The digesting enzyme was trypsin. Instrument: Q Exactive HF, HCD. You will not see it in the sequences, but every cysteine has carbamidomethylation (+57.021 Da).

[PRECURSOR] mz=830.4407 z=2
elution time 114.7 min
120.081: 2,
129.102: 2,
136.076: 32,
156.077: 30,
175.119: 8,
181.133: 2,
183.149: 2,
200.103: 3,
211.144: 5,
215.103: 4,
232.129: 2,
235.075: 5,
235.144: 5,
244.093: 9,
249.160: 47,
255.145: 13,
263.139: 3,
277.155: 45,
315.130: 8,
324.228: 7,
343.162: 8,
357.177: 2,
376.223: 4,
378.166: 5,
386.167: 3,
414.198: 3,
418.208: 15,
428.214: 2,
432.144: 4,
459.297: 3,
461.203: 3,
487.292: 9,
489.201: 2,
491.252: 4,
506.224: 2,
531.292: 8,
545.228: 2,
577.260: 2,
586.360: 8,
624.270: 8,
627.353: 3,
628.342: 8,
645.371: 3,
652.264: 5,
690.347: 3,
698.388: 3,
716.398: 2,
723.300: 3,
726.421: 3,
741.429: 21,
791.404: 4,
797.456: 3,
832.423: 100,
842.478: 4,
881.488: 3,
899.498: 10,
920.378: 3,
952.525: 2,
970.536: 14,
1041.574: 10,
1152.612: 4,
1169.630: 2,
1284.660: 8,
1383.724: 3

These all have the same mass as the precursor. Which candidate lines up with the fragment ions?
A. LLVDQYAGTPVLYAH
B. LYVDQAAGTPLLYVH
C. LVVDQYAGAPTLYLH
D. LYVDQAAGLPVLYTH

The answer is LYVDQAAGTPLLYVH, option B. For the b and y ions, the match counts are 1 for A, 16 for B, 1 for C and 12 for D.

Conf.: high, 99%
Fragment annotation: y1 (156.077), y2 (255.145), y3 (418.208), y4 (531.292), y6 (741.429), y7 (842.478), y8 (899.498), y9 (970.536), y10 (1041.574), y11 (1169.630), y12 (1284.660), y13 (1383.724), b2 (277.155), b3 (376.223), b4 (491.252), b6 (690.347), y8-H2O (881.488), y9-H2O (952.525), y11-NH3 (1152.612), a2 (249.160), internal PL-CO (183.149), internal QA (200.103), internal PL (211.144), internal VD (215.103), internal YV-CO (235.144), internal DQ (244.093), internal YV (263.139), internal DQA (315.130), internal PLL (324.228), internal VDQ (343.162), internal YVD (378.166), internal DQAA (386.167), internal VDQA (414.198), internal PLLY (487.292), internal YVDQ (506.224), internal PLLYV (586.360), immonium Y (136.076)